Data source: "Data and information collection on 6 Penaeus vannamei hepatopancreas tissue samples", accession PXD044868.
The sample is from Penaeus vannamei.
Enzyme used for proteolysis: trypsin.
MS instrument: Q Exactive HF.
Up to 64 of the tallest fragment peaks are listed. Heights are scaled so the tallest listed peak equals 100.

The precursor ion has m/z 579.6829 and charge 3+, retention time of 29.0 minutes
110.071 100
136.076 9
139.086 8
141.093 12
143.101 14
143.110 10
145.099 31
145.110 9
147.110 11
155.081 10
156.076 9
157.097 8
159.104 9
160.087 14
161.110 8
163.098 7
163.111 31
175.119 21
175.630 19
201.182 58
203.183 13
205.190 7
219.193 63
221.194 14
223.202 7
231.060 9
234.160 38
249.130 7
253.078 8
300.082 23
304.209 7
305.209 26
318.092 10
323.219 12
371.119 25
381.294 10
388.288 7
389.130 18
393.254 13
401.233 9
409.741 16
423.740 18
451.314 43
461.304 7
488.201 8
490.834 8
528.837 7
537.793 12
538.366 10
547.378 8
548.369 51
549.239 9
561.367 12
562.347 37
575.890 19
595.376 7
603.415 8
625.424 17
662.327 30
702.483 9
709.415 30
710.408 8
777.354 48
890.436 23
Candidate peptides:
  DDSAVVGLK(+304.21)PK(+304.21) (high)
Chemical formula: C63[13C]14H133N19[15N]2O23
Theoretical neutral mass: 1736.0294 Da
Precursor error: -1.4 ppm
Matched intensity: 24%
Backbone bonds with an ion: 9 of 10
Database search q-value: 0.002
Source protein: Cationic amino acid transporter (C7M84_020301, A0A423U913)
Location: 69-79
Taxon: Penaeus vannamei
Observed mass: 1736.027 Da
Order taken from the database: none
Annotated peaks:
110.071 100 unassigned
136.076 9 unassigned
139.086 8 unassigned
141.093 12 unassigned
143.101 14 unassigned
143.110 10 unassigned
145.099 31 unassigned
145.110 9 unassigned
147.110 11 unassigned
155.081 10 unassigned
156.076 9 unassigned
157.097 8 unassigned
159.104 9 unassigned
160.087 14 unassigned
161.110 8 unassigned
163.098 7 unassigned
163.111 31 unassigned
175.119 21 unassigned
175.630 19 unassigned
201.182 58 unassigned
203.183 13 unassigned
205.190 7 unassigned
219.193 63 unassigned
221.194 14 unassigned
223.202 7 unassigned
231.060 9 b2+
234.160 38 unassigned
249.130 7 unassigned
253.078 8 unassigned
300.082 23 b3-H2O+
304.209 7 unassigned
305.209 26 cleaved tag
318.092 10 b3+
323.219 12 unassigned
371.119 25 b4-H2O+
381.294 10 unassigned
388.288 7 unassigned
389.130 18 b4+
393.254 13 unassigned
401.233 9 unassigned
409.741 16 unassigned
423.740 18 unassigned
451.314 43 y1+
461.304 7 unassigned
488.201 8 b5+
490.834 8 y3++
528.837 7 unassigned
537.793 12 unassigned
538.366 10 unassigned
547.378 8 y4++
548.369 51 y2+
549.239 9 unassigned
561.367 12 unassigned
562.347 37 unassigned
575.890 19 y5++
595.376 7 unassigned
603.415 8 internal GLK(+304.21)
625.424 17 y6++
662.327 30 unassigned
702.483 9 internal VGLK(+304.21)
709.415 30 unassigned
710.408 8 unassigned
777.354 48 unassigned
890.436 23 unassigned